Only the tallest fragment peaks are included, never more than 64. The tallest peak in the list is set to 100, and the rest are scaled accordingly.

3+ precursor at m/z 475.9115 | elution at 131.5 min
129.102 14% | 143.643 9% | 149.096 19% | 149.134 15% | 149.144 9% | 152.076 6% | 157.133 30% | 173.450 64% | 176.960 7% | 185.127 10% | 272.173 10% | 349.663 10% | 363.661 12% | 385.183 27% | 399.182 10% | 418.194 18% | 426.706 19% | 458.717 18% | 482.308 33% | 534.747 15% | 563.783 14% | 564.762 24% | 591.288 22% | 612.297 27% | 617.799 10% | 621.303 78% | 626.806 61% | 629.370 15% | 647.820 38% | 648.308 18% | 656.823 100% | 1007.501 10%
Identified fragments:
a(2)	157.133
b(2)	185.127
y(2)	272.173
y(4)	482.308
y(9)^2	564.762
y(10)-H2O^2	612.297
y(10)^2	621.303
y(5)	629.370
y(11)-H2O^2	647.820
y(11)-NH3^2	648.308
y(11)^2	656.823
Possible identities:
- LALFENAFPIPR plus a calcium ion in place of two protons (+37.947 Da), site not determined (90%)
Observed mass: 1424.713 Da

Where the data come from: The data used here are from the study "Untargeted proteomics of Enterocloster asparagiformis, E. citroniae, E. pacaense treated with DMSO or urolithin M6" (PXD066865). Conditions of this sample: material: cell lysate; treatment: vehicle (DMSO); time: 4 h. Peptides were generated by digestion with trypsin. Mass spectrometer used: Orbitrap Fusion.